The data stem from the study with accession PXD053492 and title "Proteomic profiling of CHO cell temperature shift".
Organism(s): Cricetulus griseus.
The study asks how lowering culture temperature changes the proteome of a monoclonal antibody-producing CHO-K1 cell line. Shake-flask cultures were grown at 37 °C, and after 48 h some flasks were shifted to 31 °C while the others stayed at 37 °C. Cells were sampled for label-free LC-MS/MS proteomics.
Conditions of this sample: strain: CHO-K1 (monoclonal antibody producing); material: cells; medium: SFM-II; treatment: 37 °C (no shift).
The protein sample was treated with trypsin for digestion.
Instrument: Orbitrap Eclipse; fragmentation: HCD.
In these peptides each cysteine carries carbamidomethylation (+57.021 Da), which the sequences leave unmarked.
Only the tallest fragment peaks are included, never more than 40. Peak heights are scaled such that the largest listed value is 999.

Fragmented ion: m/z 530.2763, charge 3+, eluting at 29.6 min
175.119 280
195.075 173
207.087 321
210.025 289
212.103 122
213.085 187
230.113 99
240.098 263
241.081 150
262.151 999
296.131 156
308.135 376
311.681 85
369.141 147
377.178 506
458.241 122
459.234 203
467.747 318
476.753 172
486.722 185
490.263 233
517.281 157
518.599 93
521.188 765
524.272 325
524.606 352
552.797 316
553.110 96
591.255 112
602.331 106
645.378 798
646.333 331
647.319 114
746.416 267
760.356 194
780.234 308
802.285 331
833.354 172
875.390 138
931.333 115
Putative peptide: QQEVATQEKDIATK [60%]
Peak assignments:
- y9++, 517.281
- y10++, 552.797
- y11++, 602.331
- y8-NH3++, 458.241
- b2-NH3, 240.098
- b3-NH3, 369.141
- precursor-H2O+++, 524.272
- precursor-NH3+++, 524.606